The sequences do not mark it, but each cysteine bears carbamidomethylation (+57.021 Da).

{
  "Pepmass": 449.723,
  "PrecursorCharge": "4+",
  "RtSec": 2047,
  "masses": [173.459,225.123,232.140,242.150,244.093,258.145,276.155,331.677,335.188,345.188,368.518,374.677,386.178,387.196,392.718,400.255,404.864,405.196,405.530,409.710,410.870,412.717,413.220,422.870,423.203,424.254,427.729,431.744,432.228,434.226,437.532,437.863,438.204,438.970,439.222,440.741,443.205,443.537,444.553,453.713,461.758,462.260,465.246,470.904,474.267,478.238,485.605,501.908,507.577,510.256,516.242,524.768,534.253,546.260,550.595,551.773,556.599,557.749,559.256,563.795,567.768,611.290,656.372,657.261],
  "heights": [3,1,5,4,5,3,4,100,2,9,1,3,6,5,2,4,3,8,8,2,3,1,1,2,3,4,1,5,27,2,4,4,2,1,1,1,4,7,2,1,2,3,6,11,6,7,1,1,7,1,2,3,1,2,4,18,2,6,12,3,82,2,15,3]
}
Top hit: (carb)-GREPGAHSALDTREEK 80%
Identified fragments:
258.145	y2-H2O+
276.155	y2+
331.677	y5++
374.677	b7++
386.178	b3+
387.196	int. TRE
405.196	y3+
453.713	b9++
470.904	y13+++
507.577	b14+++
510.256	b10++
516.242	int. TREE
524.768	y9++
550.595	b15+++
559.256	b11-NH3++
567.768	b11++
611.290	b6+

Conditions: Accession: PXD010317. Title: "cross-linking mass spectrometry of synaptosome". This sample is of Mus musculus origin. The sample: run type: fraction series; strain: C57BL/6; material: hippocampus; extract: synaptosome fraction; treatment: DSSO cross-linking; fraction: SCX fraction 19. Proteolytic enzyme: trypsin. Setup: LTQ Orbitrap Elite, CID.